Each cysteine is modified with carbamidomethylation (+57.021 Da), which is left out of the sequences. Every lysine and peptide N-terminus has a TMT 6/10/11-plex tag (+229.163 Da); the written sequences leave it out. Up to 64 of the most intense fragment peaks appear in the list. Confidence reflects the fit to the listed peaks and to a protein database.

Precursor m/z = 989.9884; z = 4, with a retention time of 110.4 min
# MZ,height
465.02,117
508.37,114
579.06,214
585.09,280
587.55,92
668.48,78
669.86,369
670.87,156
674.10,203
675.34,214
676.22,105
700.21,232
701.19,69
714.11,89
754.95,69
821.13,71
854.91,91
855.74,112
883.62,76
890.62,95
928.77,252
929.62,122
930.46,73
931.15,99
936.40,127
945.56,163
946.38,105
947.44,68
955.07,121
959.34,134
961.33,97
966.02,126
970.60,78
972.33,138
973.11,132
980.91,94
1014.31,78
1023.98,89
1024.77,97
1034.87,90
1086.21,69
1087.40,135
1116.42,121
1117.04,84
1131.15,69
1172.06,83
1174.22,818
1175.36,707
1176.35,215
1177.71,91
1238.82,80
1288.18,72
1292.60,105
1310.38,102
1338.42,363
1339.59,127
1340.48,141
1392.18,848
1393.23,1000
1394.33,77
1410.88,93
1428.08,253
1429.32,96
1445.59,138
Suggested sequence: AEPM(+15.99)PSASSAPPASSLYSSPVNSSAPLAEDIDPELAR [probable]
Chemical formula: C167[13C]4H271N42[15N]O62S
Bonds covered: 8 of 36
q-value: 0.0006
Taxon: Homo sapiens
Stretches of unproven order: A1-M4, P5-S9, P11-L16, S18-A25, P26-I31, P33-R37
Fragment ions: 1392.18 (y27++), 1174.22 (b10), 1175.36 (b10 13C), 669.86 (y12++), 1338.42 (y12), 585.09 (y5), 1428.08 (y28++), 700.21 (y6), 674.10 (b4), 1340.48 (a12), 1339.59 (y12 13C), 1116.42 (y21++), 1310.38 (b25++), 1034.87 (y20++), 701.19 (y6 13C)

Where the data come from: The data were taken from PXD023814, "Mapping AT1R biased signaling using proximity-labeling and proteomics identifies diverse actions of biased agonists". Biological source: Homo sapiens. Sample conditions: material: cells (streptavidin-enriched proximity-labeled proteins); genotype: doxycycline-inducible AT1R-APEX overexpression; extract: biotin-streptavidin enrichment; method: TMT multiplexed labeling, Orbitrap. The digest was prepared with trypsin. Fragmentation type: CID. The fragment scans are low resolution (about ±0.5 m/z).